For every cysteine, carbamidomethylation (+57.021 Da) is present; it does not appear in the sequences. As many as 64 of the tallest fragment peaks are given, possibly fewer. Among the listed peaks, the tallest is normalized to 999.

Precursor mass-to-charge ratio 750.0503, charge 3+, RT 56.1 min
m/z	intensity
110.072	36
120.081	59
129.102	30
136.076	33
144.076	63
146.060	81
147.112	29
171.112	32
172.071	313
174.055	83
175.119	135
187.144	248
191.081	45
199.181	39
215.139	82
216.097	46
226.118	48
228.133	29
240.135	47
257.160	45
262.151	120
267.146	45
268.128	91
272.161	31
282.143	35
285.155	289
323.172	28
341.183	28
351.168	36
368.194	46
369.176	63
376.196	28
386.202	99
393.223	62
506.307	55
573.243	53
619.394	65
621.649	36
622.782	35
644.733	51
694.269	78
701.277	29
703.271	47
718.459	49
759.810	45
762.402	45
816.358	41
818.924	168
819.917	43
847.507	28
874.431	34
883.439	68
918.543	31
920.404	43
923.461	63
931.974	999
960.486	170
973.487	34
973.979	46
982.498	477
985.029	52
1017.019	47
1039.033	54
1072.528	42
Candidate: NGLTPENGFRDEAEVLIFAR
Assignment confidence: 99%
Formula: C99H154N28O32; Calculated mass: 2247.1284 Da; Precursor mass error: +0.3 ppm; Bond coverage: 12 of 19; Observed mass: 2247.129 Da; Residues the ladder does not order: N1-G2, N7-E12, F18-A19
Interpreted peaks: {"175.119": "y1+", "393.223": "y3+", "506.307": "y4+", "619.394": "y5+", "718.459": "y6+", "847.507": "y7+", "918.543": "y8+", "818.924": "y14++", "883.439": "y15++", "931.974": "y16++", "982.498": "y17++", "1039.033": "y18++", "172.071": "b2+", "285.155": "b3+", "386.202": "b4+", "376.196": "y3-NH3+", "874.431": "y15-H2O++", "923.461": "y16-NH3++", "973.487": "y17-H2O++", "973.979": "y17-NH3++", "267.146": "b3-H2O+", "268.128": "b3-NH3+", "368.194": "b4-H2O+", "369.176": "b4-NH3+", "144.076": "a2+", "257.160": "a3+", "171.112": "int(GL)", "187.144": "int(LT-CO)", "215.139": "int(LT)", "272.161": "int(GLT)", "120.081": "Imm-F"}

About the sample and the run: Digestion of the proteins employed trypsin. Acquisition details: instrument Q Exactive, fragmentation HCD.